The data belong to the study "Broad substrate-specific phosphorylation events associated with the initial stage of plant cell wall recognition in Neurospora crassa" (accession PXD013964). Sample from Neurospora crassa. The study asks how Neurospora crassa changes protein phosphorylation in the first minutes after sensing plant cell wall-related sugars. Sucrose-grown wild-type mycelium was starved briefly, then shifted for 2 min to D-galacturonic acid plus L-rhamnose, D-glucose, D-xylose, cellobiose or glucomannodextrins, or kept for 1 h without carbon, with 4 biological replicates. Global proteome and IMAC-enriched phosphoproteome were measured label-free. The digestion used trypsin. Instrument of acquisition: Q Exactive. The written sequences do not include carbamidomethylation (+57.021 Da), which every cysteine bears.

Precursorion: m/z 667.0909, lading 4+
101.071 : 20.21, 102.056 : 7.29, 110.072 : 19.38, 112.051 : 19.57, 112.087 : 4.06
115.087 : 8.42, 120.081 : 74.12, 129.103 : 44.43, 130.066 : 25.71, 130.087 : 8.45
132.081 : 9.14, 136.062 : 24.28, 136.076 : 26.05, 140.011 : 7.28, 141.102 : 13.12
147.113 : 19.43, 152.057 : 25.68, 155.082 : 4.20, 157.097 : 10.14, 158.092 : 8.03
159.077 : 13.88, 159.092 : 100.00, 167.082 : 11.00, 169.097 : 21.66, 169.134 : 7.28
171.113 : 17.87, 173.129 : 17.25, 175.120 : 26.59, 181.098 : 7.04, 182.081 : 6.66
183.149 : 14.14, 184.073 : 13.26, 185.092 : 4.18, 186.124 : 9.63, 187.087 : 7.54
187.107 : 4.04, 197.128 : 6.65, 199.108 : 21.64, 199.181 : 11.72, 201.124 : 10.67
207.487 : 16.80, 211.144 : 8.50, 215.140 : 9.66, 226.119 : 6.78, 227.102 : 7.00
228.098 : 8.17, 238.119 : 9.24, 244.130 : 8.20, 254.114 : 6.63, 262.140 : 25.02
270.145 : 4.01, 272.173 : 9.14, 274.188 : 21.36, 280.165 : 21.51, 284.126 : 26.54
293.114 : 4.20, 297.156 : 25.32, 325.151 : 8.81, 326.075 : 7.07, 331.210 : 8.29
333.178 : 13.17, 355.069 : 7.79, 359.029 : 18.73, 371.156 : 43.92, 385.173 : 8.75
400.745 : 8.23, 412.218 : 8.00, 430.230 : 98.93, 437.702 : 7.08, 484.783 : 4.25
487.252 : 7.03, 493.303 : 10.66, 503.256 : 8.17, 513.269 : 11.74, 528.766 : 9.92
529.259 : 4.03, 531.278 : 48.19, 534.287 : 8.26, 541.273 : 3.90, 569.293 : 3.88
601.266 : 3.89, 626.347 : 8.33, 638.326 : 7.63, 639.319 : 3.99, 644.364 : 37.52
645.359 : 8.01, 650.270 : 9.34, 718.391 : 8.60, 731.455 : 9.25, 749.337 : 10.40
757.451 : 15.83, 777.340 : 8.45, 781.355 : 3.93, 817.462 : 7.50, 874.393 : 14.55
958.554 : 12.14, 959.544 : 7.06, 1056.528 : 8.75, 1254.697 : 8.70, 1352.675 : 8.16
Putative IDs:
1) TGS(ph)PLGRPPLPAQPTGDWLITPADK | almost certain
Modified residues: phosphorylation on S3
Monoisotopic mass: 2664.3313 Da
Precursor mass error: +1.2 ppm
Explained intensity: 45%
Bonds covered: 12 of 24
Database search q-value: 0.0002
Protein: EF hand domain-containing protein (NCU09469, Q7SC12)
Protein positions: 282-306
Species: Neurospora crassa
Neutral mass: 2664.334 Da
Marked peaks: 159.092 (immonium W), 430.230 (y4), 531.278 (y5), 129.103 (y1-H2O), 371.156 (int PTGD), 644.364 (y6), 284.126 (int PAD), 297.156 (int PAQ), 262.140 (y2), 101.071 (immonium Q), 147.113 (y1), 757.451 (y7), 159.077 (b2), 333.178 (y3), 958.554 (b10-H3PO4), 513.269 (y5-H2O), 749.337 (b7), 528.766 (b10²⁺), 325.151 (b4-H3PO4), 385.173 (int TPAD), 1056.528 (b10), 1254.697 (b13-H3PO4), 130.087 (y1-NH3), 626.347 (y6-H2O), 244.130 (y2-H2O), 228.098 (b3-H3PO4), 1352.675 (b13), 412.218 (y4-H2O), 326.075 (b3), 112.087 (immonium R-NH3), 270.145 (int TPA)